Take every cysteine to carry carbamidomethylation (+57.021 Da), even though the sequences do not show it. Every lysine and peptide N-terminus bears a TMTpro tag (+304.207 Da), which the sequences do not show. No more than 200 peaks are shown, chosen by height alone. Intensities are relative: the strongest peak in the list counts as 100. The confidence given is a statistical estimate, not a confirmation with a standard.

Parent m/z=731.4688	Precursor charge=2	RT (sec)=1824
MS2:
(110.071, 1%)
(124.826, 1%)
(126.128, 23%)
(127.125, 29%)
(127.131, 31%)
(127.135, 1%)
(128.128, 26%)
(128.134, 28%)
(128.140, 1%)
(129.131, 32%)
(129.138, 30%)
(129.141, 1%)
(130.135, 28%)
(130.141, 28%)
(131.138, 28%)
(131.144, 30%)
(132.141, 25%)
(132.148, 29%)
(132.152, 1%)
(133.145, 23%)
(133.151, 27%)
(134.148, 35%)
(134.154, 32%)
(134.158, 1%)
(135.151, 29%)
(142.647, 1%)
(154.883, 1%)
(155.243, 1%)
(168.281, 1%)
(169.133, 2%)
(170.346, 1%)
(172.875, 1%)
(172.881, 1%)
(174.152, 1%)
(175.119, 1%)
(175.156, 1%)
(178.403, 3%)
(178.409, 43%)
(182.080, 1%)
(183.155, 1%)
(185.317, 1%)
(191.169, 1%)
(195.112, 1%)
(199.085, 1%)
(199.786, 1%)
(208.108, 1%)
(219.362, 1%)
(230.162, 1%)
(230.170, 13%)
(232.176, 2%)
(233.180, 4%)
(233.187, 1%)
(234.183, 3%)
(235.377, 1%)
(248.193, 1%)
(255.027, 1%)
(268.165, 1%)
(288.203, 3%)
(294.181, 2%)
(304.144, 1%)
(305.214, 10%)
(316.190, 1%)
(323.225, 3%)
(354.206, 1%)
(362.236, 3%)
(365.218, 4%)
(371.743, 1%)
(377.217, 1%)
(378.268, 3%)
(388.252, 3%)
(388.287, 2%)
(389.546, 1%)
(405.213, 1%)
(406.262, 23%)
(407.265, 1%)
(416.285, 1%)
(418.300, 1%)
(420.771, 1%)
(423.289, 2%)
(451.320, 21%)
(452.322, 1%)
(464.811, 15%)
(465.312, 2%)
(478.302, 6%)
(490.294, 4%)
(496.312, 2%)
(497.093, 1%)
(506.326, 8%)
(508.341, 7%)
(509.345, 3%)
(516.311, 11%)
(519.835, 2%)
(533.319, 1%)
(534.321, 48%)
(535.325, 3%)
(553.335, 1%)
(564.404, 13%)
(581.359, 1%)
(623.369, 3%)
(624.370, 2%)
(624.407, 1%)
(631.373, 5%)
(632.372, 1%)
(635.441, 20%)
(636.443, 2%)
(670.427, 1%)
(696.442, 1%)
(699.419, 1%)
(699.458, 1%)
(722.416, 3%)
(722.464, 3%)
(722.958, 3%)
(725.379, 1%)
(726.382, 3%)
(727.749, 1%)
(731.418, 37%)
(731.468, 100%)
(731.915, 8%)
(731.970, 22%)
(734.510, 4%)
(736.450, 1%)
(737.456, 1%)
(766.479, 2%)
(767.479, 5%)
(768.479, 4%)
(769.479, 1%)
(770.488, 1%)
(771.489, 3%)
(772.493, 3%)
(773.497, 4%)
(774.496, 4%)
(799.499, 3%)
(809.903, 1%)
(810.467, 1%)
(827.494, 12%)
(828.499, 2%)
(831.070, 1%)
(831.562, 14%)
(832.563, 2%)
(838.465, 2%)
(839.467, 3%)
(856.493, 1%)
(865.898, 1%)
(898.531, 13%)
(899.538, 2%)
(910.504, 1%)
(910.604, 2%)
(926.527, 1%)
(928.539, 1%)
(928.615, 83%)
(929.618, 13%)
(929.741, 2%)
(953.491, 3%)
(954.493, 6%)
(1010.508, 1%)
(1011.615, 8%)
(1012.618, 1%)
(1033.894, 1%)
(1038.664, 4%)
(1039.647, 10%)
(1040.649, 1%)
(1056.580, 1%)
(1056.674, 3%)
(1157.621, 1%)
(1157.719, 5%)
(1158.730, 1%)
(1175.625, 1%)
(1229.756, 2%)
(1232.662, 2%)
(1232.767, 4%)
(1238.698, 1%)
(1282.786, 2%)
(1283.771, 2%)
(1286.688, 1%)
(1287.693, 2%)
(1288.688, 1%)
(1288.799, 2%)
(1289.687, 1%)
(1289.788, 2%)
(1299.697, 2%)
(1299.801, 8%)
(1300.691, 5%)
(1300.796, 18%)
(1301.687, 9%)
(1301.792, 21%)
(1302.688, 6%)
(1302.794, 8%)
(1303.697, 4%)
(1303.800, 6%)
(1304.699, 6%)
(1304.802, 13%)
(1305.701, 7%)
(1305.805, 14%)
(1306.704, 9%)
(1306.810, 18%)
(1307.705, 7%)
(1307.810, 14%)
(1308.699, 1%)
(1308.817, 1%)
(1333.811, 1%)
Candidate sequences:
* TQPPVALK, high, 99%
Modified residues: only the fixed ones
Cleavages seen: 7 of 7
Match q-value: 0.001
Protein: SERPINE1 mRNA-binding protein 1 (SERBP1, Q8NC51)
Location: 95-102
Organism: Homo sapiens
Measured neutral mass: 1460.923 Da
Peptide ends: one end was not made by the enzyme
Order not fixed by the main ion series: none
Ion assignments: 451.320 y1, 564.404 y2, 635.441 y3, 734.510 y4, 831.562 y5, 416.285 y5²⁺, 928.615 y6, 464.811 y6²⁺, 1056.674 y7, 406.262 b1, 534.321 b2, 631.373 b3, 827.494 b5, 898.531 b6, 1011.615 b7, 1039.647 y7-NH3, 516.311 b2-H2O, 810.467 b5-NH3, 378.268 a1, 506.326 a2, 799.499 a5, 722.464 prec-H2O²⁺, 722.958 prec-NH3²⁺, 731.468 prec²⁺, 195.112 int(PP), 268.165 int(PVA), 294.181 int(PPV), 365.218 int(PPVA), 478.302 int(PPVAL), 305.214 cleaved tag, 126.128 reporter, 127.125 reporter, 127.131 reporter, 127.135 reporter, 128.128 reporter, 128.134 reporter, 128.140 reporter, 129.131 reporter, 129.138 reporter, 129.141 reporter, 130.135 reporter, 130.141 reporter, 131.138 reporter, 131.144 reporter, 132.141 reporter, 132.148 reporter, 132.152 reporter, 133.145 reporter, 133.151 reporter, 134.148 reporter, 134.154 reporter, 134.158 reporter, 135.151 reporter, 407.265 b1 13C, 452.322 y1 13C, 465.312 y6²⁺ 13C, 535.325 b2 13C, 632.372 b3 13C, 636.443 y3 13C, 731.970 prec²⁺ 13C, 828.499 b5 13C, 832.563 y5 13C, 899.538 b6 13C, 929.618 y6 13C, 1012.618 b7 13C, 1040.649 y7-NH3 13C

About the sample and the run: Material from Homo sapiens was analysed. The sample: strain: HCT116; material: cell lysate; extract: soluble fraction after 48-58 °C heat gradient; multiplexed treatments: water control, O-acetyl-ADP-ribose, ADP-ribose, nicotinamide, NAD, AMP (1 mM each). Protein cleavage by trypsin. Fragmentation by HCD; spectra measured on Orbitrap Fusion Lumos.